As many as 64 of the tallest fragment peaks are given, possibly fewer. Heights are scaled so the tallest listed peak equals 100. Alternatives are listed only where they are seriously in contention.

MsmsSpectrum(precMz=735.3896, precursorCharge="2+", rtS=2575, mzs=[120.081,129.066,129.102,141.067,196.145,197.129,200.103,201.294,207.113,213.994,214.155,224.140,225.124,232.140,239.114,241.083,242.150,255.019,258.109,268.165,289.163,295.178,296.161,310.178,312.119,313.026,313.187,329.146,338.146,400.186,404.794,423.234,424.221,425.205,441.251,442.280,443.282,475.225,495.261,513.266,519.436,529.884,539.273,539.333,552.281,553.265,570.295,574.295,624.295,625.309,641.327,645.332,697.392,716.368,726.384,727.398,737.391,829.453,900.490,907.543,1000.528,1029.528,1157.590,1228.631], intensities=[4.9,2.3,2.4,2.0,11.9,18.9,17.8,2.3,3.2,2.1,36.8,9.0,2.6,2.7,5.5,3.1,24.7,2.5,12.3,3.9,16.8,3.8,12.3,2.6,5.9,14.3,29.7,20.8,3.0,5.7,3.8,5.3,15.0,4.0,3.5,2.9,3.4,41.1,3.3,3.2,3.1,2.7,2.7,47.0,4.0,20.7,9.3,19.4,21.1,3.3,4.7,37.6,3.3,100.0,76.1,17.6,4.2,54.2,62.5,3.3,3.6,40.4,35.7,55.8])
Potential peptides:
1. QLAQEAIAAVGEGGR (99%)
Formula: C61H104N20O22
Calculated mass: 1468.7634 Da
Precursor mass error: +0.8 ppm
Bond coverage: 11 of 14
Precursor neutral mass: 1468.765 Da
Annotated peaks: 200.103 -> int(AQ); 214.155 -> a_2; 224.140 -> b_2-H2O; 225.124 -> b_2-NH3; 232.140 -> y_2; 242.150 -> b_2; 258.109 -> int(QE); 289.163 -> y_3; 295.178 -> b_3-H2O; 296.161 -> b_3-NH3; 313.187 -> b_3; 329.146 -> int(AQE); 400.186 -> int(AQEA); 423.234 -> b_4-H2O; 424.221 -> b_4-NH3; 441.251 -> b_4; 475.225 -> y_5; 552.281 -> b_5-H2O; 553.265 -> b_5-NH3; 574.295 -> y_6; 624.295 -> b_6-NH3; 641.327 -> b_6; 645.332 -> y_7; 716.368 -> y_8; 726.384 -> p-H2O(2+); 737.391 -> b_7-NH3; 829.453 -> y_9; 900.490 -> y_10; 1029.528 -> y_11; 1157.590 -> y_12; 1228.631 -> y_13

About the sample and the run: Sample species: Homo sapiens. Fragmentation was carried out by HCD.